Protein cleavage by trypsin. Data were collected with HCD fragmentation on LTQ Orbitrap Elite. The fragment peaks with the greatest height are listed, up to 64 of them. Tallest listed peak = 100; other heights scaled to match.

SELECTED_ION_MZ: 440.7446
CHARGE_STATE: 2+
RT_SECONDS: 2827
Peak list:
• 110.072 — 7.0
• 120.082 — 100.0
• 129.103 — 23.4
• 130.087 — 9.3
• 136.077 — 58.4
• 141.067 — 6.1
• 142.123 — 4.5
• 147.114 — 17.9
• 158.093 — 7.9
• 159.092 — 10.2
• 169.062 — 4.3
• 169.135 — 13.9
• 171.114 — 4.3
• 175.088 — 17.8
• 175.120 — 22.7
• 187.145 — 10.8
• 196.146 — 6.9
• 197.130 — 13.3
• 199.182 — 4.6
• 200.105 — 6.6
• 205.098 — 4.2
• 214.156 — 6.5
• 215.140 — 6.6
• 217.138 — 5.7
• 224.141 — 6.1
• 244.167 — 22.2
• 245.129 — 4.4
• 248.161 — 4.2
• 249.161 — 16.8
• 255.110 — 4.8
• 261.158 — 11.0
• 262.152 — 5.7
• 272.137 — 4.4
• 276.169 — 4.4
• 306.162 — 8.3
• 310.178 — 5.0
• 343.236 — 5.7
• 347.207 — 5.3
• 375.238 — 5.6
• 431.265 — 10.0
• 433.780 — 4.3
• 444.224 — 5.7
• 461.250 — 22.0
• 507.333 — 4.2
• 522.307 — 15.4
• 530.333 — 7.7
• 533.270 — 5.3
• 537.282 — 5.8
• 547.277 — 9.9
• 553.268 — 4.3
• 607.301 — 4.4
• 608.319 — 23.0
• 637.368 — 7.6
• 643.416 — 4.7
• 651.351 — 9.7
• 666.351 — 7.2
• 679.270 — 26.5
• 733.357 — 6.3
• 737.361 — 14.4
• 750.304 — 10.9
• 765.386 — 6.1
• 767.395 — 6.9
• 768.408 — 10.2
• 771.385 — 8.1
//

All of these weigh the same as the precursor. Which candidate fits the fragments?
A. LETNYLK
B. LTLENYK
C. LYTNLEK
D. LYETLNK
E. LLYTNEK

B.

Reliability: near certain
Peak labels: 129.10 is y1-18, 130.09 is y1-17, 136.08 is imm Y, 147.11 is y1, 187.15 is a2, 197.13 is b2-18, 215.14 is b2, 310.18 is y2, 553.27 is y4, 666.35 is y5, 767.40 is y6